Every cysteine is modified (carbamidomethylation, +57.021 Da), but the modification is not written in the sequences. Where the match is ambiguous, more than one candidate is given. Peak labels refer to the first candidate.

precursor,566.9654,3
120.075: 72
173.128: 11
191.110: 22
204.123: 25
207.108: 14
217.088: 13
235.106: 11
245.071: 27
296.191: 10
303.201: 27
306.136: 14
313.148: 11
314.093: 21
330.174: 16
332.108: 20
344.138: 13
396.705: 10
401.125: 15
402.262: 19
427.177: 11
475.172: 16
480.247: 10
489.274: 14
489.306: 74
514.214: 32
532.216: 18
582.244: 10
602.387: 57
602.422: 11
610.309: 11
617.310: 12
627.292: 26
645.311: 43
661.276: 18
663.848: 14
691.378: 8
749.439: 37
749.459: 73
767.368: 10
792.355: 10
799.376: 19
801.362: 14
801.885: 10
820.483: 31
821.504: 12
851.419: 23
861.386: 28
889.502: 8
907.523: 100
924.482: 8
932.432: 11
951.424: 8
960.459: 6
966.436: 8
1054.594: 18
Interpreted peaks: {"y3": 303.201, "y5": 489.306, "y6": 602.387, "y7": 749.459, "y8": 820.483, "y9": 907.523, "y10": 1054.594, "b5": 532.216, "b6": 645.311, "y9-H2O": 889.502, "b4-H2O": 427.177, "b5-H2O": 514.214, "b6-H2O": 627.292, "b8-H2O": 861.386, "b9-H2O": 932.432, "a2": 173.128, "a6": 617.310, "internal FS": 235.106, "internal SDE": 332.108}
Best match: LSDESIFSAFLSVVGK
P(correct): 99%
Formula: C78H123N17O25 | Monoisotopic mass: 1697.8876 Da | Matched intensity: 51% | Backbone bonds with an ion: 8 of 15 | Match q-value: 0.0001 | Protein's organism: Homo sapiens | Measured neutral mass: 1697.874 Da | Order not shown by the fragments: L1-S5, S12-V13, V14-K16

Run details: The sample analysed here came from Homo sapiens. The sample: strain: 201B7 induced pluripotent stem cell line (passage 32); material: cell lysate tryptic digest. Protein digestion was performed with trypsin. MS instrument: TripleTOF 5600.